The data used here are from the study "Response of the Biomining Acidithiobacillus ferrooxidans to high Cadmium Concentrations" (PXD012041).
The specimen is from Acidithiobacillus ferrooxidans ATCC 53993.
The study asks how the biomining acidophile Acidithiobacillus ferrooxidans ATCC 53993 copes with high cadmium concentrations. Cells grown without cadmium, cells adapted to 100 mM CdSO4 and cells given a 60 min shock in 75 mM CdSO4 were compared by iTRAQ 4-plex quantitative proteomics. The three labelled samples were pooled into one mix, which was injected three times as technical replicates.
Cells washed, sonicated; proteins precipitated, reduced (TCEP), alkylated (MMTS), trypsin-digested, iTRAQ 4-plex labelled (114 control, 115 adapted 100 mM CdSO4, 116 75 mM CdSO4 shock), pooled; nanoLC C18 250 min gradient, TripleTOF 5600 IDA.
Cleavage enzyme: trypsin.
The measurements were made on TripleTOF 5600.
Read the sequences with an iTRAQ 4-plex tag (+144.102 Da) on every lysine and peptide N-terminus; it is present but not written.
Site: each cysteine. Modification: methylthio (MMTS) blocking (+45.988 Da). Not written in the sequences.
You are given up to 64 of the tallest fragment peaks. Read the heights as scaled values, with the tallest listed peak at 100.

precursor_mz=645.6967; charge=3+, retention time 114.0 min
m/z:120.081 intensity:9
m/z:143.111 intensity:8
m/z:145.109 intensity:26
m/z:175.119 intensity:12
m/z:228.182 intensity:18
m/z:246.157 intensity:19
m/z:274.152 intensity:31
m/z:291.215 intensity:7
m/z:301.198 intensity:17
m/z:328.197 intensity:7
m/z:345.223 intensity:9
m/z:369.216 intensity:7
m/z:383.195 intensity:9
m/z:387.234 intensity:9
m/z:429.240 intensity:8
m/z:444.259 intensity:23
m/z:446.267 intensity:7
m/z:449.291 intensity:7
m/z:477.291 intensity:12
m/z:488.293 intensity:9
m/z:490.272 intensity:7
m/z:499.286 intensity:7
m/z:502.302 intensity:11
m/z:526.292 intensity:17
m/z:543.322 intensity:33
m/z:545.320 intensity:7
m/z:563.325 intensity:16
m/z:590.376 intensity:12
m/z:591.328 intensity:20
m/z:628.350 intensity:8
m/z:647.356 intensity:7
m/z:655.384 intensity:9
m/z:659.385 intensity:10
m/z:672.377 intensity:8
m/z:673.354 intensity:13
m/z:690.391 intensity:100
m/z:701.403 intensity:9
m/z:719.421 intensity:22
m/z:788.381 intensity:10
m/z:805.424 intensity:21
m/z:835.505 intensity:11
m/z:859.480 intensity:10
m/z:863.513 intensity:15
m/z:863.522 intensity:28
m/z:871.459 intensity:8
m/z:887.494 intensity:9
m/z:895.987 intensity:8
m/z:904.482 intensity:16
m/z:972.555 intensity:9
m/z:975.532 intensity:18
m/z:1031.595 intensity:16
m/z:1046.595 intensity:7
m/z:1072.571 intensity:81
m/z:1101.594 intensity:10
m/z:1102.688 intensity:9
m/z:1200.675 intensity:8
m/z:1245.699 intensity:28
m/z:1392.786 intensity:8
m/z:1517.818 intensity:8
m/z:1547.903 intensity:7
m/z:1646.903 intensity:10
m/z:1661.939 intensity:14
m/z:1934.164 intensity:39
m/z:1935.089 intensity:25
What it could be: {"ELGFKPAVDFPTGIR": 0.99}
Molecular formula: C85[13C]6H143N21[15N]2O23
Precursor mass error: -9.6 ppm
Backbone bonds with an ion: 13 of 14
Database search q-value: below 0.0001
Assignments: 175.119 [y1], 345.223 [y3], 446.267 [y4], 543.322 [y5], 690.391 [y6], 805.424 [y7], 904.482 [y8], 975.532 [y9], 1072.571 [y10], 1661.939 [y14], 274.152 [b1], 387.234 [b2], 444.259 [b3], 591.328 [b4], 863.522 [b5], 1031.595 [b7], 1245.699 [b9], 1392.786 [b10], 328.197 [y3-NH3], 429.240 [y4-NH3], 526.292 [y5-NH3], 672.377 [y6-H2O], 673.354 [y6-NH3], 788.381 [y7-NH3], 246.157 [a1], 563.325 [a4], 1935.089 [precursor], 477.291 [internal GFK], 590.376 [internal LGFK], 120.081 [imm(F)], 145.109 [tag ion]